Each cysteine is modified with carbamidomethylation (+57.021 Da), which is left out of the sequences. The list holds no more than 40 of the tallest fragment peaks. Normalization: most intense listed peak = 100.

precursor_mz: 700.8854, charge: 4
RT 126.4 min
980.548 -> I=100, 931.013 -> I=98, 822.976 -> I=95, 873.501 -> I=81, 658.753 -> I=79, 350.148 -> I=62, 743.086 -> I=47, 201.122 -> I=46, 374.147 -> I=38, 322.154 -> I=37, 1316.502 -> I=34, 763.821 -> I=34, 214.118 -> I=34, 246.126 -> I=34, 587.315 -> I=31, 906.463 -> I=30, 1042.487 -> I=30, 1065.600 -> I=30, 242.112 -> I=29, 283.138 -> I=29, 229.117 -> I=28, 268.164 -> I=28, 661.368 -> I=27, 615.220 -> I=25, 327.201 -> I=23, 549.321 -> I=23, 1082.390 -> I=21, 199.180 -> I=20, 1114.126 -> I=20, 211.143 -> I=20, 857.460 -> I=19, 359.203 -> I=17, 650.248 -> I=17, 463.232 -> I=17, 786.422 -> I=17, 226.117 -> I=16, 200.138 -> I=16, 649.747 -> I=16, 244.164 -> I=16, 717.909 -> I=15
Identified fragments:
549.321,y9++
661.368,y11++
717.909,y12++
822.976,y14++
873.501,y15++
931.013,y16++
980.548,y17++
1065.600,y19++
1114.126,y20++
743.086,y20+++
214.118,b2
374.147,b3
201.122,internal IS
211.143,internal PL
242.112,internal SPG
268.164,internal PGI
Candidate sequences:
#1 VNCISPGIVDTPLIHSESLRPLVQR, 90%
Modified residues: only the fixed ones
Theoretical neutral mass: 2799.5065 Da
Mass error: +2.1 ppm
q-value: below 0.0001

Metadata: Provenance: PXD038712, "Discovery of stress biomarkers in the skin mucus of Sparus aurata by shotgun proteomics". Sample source (organism): Sparus aurata. Recorded for this sample: material: skin mucus; treatment: hypoxia. The enzyme used for digestion was trypsin. Instrument for these spectra: Q Exactive.